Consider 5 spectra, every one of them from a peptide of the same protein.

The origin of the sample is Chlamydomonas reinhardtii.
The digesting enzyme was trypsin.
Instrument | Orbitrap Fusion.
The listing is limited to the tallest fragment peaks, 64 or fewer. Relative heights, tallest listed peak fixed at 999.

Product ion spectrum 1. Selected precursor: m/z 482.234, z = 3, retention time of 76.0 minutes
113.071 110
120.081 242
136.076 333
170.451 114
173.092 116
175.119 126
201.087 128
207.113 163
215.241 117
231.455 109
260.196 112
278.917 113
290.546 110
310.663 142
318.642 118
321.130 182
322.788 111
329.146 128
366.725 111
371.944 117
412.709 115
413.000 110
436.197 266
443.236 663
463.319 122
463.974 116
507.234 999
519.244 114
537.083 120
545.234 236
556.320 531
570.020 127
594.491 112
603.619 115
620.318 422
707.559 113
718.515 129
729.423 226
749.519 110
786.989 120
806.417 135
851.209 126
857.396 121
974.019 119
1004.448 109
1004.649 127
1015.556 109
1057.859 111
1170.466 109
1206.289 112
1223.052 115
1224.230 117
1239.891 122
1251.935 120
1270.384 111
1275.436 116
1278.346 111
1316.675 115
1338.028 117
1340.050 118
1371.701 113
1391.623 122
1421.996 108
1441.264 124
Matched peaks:
175.119	y(1) +R
436.197	y(3) +NM(+15.99)
507.234	y(4) +A
620.318	y(5) +I
310.663	y(5) 2+
806.417	y(7) +SV
201.087	b(2) +AE
329.146	b(3) +Q
443.236	y(4)-CH4SO
556.320	y(5)-CH4SO
173.092	a(2)
120.081	immonium F
136.076	immonium Y
Rank 1: AEQFYSVIANM(+15.99)R
Conf.: very strong, 99%

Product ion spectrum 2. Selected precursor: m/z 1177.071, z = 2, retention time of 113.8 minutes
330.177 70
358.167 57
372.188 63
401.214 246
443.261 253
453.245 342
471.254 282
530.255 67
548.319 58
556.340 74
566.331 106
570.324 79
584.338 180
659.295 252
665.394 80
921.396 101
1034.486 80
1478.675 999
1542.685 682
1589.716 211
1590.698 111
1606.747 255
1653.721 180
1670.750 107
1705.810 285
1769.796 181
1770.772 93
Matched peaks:
401.214	y(3) +PER
530.255	y(4) +E
659.295	y(5) +E
921.396	y(7) +FD
1034.486	y(8) +I
1542.685	y(12)
1670.750	y(13) +Q
1769.796	y(14) +V
372.188	b(5)
471.254	b(6) +V
584.338	b(7) +L
1478.675	y(12)-CH4SO
1653.721	y(13)-NH3
1705.810	y(14)-CH4SO
453.245	b(6)-H2O
566.331	b(7)-H2O
665.394	b(8)-H2O
443.261	a(6)
556.340	a(7)
Rank 1: LGGSGVLVQPM(+15.99)TYIFDEEPER
Conf.: very strong, 99%

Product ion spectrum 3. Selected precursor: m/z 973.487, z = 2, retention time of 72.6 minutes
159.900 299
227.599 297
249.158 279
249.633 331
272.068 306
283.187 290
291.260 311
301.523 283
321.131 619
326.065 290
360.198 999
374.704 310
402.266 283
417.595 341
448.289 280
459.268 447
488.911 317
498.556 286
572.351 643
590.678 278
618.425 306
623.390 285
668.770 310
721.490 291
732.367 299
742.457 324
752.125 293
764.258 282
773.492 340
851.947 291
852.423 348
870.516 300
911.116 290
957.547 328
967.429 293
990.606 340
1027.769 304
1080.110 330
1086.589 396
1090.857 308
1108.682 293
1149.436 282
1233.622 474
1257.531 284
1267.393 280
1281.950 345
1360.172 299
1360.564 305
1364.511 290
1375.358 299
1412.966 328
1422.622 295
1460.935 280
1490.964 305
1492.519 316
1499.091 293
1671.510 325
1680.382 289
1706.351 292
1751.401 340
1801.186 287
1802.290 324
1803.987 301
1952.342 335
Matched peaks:
360.198	y(3) +ANR
459.268	y(4) +V
572.351	y(5) +L
742.457	y(7) +GI
870.516	y(8) +Q
957.547	y(9) +S
1086.589	y(10) +E
1233.622	y(11) +M(+15.99)
852.423	y(16) 2+
Rank 1: EIEGGNIM(+15.99)ESQGILVANR
Conf.: very strong, 99%

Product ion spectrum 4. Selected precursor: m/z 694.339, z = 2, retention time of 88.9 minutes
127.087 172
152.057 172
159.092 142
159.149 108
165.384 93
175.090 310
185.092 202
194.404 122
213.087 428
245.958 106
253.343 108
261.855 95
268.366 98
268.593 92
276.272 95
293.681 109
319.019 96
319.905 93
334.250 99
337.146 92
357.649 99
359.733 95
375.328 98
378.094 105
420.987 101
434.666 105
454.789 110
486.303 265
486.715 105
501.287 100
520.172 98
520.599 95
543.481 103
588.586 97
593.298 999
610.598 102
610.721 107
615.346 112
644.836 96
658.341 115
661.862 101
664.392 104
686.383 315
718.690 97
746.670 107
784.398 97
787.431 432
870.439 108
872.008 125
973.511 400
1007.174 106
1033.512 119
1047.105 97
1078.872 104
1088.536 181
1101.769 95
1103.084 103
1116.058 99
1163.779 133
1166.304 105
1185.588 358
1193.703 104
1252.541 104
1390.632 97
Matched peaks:
486.303	y(4)
615.346	y(5) +E
686.383	y(6) +A
787.431	y(7) +T
973.511	y(8) +W
1088.536	y(9) +D
1185.588	y(10) +P
593.298	y(10) 2+
175.090	a(2)
159.092	immonium W
Rank 1: AMPDWTAETPLR
Conf.: very strong, 99%

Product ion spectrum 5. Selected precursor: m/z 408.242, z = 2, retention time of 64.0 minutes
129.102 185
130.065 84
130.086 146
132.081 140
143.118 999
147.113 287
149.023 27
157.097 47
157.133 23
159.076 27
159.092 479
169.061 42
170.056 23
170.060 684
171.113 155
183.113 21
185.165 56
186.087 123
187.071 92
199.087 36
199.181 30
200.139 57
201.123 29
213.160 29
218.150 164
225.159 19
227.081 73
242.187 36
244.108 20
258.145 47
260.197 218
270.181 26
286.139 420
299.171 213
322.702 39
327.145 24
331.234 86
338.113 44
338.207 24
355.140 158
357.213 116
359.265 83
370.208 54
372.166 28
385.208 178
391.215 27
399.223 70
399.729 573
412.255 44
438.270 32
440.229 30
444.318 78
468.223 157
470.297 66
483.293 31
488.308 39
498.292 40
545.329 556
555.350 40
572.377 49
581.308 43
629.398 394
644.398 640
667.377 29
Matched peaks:
147.113	y(1) +K
218.150	y(2) +A
331.234	y(3) +L
444.318	y(4) +L
572.377	y(5) +Q
629.398	y(6) +G
244.108	b(2) +WG
372.166	b(3) +Q
129.102	y(1)-H2O
130.086	y(1)-NH3
200.139	y(2)-H2O
201.123	y(2)-NH3
555.350	y(5)-NH3
355.140	b(3)-NH3
468.223	b(4)-NH3
581.308	b(5)-NH3
399.729	p-NH3 2+
299.171	int GQL
412.255	int GQLL
159.092	immonium W
Rank 1: WGQLLAK
Conf.: very strong, 99%

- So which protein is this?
  ATP phosphoribosyltransferase (CHLRE_09g410650v5, A0A2K3DFM2).

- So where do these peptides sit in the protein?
  AMPDWTAETPLR (197-208), EIEGGNIMESQGILVANR (267-284), AEQFYSVIANMR (310-321), LGGSGVLVQPMTYIFDEEPER (384-404), WGQLLAK (405-411).

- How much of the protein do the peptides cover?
  They cover 16% of the protein, 70 of its 431 residues.